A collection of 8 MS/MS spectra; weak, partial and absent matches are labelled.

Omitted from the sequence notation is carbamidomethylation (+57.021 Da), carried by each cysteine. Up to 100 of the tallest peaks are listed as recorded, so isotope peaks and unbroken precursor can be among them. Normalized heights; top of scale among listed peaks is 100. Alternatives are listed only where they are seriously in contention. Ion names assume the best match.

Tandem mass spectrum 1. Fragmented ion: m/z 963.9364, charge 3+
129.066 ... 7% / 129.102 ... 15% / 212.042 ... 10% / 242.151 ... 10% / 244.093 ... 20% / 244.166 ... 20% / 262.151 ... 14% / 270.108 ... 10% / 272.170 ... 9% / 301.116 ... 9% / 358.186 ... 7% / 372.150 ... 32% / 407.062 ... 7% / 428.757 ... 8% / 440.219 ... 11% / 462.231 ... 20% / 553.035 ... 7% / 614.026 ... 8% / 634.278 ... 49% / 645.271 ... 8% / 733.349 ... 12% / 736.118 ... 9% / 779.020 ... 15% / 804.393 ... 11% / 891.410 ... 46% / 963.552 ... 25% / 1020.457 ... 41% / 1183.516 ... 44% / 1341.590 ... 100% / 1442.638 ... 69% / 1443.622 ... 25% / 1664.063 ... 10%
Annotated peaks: no ion series assigned
Best hit: no confident match

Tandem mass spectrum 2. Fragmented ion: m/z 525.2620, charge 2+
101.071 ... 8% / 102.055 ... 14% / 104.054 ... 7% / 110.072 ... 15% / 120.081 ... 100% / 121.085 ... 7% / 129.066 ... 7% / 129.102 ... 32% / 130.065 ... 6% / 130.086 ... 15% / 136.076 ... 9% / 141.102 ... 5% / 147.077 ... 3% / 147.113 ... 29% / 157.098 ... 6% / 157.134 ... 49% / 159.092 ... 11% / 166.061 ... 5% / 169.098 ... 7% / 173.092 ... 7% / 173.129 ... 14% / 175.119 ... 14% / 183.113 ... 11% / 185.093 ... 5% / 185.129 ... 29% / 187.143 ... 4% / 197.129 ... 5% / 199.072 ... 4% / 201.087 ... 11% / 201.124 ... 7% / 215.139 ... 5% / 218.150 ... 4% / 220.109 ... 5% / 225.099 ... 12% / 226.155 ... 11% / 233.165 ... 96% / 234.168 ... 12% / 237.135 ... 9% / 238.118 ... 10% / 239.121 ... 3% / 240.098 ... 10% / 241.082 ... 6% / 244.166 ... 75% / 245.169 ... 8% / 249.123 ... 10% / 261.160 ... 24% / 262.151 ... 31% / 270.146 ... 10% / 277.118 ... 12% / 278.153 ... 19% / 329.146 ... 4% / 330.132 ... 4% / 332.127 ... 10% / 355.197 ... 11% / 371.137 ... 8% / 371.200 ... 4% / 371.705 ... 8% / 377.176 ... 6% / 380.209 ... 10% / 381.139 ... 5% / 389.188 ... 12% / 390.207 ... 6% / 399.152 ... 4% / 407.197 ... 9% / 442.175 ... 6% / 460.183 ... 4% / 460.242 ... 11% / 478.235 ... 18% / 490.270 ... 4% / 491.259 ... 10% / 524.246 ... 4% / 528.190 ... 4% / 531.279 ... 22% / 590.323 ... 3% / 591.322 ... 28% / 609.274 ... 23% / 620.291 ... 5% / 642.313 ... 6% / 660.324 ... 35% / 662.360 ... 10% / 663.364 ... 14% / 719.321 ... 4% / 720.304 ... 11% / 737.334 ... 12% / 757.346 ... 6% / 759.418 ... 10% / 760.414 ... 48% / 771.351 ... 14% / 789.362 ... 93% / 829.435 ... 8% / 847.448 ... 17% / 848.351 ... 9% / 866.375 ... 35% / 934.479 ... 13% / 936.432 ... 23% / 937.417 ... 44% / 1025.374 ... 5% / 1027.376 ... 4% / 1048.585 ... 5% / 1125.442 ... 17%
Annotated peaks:
- 102.055: E immonium
- 120.081: F immonium
- 121.085: F immonium isotope
- 129.102: y1-H2O
- 130.086: y1-NH3
- 147.113: y1
- 226.155: y2-H2O
- 233.165: a2
- 234.168: a2 isotope
- 244.166: y2
- 245.169: y2 isotope
- 261.160: b2
- 330.132: int(EEA)
- 355.197: y3-H2O
- 390.207: b3
- 460.242: y4
- 531.279: y5
- 642.313: y6-H2O
- 660.324: y6
- 771.351: y7-H2O
- 789.362: y7
- 936.432: y8
Best hit: LFEEASEPK - very high, 99%

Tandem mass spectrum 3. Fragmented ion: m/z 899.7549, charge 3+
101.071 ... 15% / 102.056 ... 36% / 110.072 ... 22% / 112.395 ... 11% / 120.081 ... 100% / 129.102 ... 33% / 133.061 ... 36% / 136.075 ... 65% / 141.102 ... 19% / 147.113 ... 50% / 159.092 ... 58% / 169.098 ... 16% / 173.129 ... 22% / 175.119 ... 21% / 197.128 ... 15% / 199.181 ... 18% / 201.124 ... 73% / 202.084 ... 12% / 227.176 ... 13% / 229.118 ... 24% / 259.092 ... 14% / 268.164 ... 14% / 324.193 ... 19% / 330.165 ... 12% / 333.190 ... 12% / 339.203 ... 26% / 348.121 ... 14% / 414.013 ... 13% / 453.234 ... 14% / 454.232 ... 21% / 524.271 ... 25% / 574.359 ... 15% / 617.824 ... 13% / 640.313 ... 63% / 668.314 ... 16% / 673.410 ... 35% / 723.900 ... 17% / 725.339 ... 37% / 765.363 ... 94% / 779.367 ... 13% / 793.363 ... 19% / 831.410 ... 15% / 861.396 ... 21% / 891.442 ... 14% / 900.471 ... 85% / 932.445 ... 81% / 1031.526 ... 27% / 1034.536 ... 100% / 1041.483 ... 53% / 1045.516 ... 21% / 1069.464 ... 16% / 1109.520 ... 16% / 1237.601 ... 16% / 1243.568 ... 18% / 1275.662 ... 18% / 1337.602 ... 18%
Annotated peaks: no ion series assigned
Best hit: unknown

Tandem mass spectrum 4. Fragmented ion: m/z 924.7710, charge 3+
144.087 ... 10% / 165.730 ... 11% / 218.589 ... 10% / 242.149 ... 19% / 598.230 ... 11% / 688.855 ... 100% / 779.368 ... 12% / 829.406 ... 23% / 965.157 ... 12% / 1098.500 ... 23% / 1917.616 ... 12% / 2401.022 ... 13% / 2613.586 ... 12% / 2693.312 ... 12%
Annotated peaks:
- 688.855: y13++
- 1098.500: b22++
Best hit: WTSGSSSTTLTASEPASETASRTSLEK - low, 60%

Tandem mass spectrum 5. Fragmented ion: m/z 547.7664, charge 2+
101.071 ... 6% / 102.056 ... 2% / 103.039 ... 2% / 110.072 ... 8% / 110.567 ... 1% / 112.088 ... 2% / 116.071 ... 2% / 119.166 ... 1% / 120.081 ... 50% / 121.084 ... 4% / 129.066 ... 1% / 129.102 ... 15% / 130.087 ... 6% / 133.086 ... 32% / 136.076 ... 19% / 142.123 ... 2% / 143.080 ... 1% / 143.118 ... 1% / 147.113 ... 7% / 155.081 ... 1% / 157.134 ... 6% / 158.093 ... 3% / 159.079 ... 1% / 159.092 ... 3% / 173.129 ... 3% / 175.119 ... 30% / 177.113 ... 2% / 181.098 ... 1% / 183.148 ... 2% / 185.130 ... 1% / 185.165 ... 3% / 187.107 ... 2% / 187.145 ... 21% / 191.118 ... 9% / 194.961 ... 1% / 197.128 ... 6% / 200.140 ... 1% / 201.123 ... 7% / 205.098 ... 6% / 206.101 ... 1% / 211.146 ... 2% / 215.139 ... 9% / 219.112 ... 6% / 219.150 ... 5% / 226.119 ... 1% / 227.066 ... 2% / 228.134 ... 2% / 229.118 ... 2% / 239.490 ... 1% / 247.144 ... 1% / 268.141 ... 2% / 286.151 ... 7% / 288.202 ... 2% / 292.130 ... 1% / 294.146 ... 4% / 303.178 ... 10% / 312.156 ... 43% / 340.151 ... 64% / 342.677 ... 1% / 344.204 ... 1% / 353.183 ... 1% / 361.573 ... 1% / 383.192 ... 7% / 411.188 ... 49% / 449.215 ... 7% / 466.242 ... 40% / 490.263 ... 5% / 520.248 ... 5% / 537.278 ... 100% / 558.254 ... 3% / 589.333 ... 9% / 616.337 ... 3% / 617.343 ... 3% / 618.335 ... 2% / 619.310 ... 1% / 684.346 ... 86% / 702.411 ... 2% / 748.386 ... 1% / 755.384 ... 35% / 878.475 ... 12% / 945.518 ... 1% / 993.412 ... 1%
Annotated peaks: no ion series assigned
Best hit: not identified

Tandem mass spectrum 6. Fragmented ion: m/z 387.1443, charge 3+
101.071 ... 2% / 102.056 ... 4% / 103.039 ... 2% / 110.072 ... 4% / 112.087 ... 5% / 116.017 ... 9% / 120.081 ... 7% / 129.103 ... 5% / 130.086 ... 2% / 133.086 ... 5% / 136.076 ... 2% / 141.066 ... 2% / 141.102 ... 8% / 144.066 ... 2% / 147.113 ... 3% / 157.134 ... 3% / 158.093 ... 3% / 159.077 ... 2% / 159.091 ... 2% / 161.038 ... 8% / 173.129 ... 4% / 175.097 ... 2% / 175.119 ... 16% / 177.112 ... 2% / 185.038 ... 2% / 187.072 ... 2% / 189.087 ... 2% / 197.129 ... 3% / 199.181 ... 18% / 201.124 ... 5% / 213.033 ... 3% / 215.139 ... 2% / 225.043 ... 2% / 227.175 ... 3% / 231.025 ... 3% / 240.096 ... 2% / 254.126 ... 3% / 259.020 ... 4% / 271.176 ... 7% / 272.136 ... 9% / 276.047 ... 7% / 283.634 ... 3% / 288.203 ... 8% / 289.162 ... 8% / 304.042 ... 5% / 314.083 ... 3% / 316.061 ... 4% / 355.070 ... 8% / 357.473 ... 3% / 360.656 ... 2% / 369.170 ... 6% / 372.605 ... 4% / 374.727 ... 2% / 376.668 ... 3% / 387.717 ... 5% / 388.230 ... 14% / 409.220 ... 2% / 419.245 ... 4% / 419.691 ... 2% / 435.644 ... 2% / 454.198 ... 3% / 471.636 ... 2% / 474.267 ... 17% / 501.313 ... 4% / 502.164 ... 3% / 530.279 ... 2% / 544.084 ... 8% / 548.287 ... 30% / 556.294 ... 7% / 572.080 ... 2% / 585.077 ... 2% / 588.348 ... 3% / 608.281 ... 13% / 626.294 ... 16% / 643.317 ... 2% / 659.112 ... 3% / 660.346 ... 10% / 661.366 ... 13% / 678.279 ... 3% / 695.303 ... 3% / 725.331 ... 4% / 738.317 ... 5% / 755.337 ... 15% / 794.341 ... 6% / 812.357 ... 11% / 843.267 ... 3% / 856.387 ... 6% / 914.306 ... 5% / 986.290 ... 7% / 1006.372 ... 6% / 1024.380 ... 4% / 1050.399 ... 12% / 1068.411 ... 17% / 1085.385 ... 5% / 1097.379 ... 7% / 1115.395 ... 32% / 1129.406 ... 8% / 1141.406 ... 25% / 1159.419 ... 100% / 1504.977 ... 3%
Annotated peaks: no ion series assigned
Best hit: not identified

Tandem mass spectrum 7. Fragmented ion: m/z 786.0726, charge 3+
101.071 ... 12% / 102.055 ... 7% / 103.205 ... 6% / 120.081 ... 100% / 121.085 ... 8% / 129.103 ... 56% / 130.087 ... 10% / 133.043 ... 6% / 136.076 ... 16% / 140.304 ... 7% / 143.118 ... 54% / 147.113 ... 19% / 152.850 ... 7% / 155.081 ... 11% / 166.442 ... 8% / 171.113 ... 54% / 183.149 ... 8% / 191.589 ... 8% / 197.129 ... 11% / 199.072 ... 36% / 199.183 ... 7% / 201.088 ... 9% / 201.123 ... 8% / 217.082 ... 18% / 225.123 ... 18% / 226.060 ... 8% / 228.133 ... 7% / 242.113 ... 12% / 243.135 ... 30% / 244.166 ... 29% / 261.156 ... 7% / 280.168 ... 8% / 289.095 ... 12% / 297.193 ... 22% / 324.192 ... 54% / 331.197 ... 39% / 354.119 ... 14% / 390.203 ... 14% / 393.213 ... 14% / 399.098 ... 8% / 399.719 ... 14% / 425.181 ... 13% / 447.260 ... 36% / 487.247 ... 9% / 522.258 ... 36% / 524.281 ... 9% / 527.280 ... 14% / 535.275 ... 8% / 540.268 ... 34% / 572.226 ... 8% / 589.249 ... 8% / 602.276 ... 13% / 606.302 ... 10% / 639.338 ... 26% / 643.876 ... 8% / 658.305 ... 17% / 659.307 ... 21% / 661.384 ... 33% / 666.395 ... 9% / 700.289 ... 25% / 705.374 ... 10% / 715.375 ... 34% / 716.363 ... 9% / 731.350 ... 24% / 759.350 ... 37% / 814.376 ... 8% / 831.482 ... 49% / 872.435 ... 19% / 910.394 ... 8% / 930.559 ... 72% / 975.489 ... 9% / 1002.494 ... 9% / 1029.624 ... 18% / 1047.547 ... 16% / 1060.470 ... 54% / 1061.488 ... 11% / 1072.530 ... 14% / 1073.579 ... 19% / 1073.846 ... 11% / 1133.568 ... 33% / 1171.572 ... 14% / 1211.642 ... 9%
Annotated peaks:
- 102.055: a1
- 120.081: F immonium
- 121.085: F immonium isotope
- 129.103: y1-H2O
- 130.087: y1-NH3
- 136.076: Y immonium
- 147.113: y1
- 225.123: b2-H2O
- 243.135: b2
- 390.203: b3
- 705.374: y7
- 715.375: y14++
- 716.363: b12-H2O++
- 814.376: b6
- 975.489: y18-NH3++
- 1133.568: y11
Best hit: (+42.01)-SIFYNFLPAKPETTSPSSLSK - moderate, 75%

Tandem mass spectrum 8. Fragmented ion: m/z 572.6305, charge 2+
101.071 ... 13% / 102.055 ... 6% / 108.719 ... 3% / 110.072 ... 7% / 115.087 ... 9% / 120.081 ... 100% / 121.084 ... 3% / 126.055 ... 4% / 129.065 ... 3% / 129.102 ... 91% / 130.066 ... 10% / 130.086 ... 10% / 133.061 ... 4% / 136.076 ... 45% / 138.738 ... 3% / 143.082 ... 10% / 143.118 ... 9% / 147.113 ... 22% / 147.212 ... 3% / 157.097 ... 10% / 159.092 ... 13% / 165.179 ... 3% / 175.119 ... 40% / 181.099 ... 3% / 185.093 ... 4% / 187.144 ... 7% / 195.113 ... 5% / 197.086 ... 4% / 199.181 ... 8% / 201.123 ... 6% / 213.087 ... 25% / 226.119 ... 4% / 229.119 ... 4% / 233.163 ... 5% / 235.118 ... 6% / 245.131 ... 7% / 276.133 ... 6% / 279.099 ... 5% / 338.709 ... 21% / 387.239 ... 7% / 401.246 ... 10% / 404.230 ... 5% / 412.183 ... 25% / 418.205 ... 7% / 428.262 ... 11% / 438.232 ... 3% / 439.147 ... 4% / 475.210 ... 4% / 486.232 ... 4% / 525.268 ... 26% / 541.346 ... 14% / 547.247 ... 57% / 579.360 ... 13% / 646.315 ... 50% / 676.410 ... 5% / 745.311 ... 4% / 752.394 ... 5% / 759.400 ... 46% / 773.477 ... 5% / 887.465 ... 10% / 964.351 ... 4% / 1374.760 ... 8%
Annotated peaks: no ion series assigned
Best hit: unidentified

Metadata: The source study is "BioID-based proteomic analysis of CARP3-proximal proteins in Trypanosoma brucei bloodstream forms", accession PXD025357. Sample source (organism): Trypanosoma brucei. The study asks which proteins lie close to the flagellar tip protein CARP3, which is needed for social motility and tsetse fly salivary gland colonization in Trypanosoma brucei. Digestion: trypsin. Tandem mass spectra were obtained on Q Exactive. Peaks come from MaxQuant's processed lists, in which most multiply charged fragments are given as 1+.